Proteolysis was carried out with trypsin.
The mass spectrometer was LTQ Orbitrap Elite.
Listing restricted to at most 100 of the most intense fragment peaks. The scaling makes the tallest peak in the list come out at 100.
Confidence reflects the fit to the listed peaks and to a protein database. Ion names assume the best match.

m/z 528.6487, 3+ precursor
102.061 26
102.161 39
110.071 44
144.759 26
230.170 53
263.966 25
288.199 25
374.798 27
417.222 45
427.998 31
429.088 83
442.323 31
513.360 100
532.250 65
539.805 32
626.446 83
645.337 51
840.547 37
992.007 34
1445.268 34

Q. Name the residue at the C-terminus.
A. Residue: arginine (R).

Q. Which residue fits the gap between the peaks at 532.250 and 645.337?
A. For a gap of 113.087, the match is leucine or isoleucine (L/I), with residue mass 113.084.

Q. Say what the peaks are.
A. 417.222 y3, 532.250 y4, 645.337 y5, 442.323 b2, 513.360 b3, 626.446 b4, 840.547 b6, 230.170 intact tag

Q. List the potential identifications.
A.
1) [+229.1629]-LVAIVDVIDQNR (firm, 99%)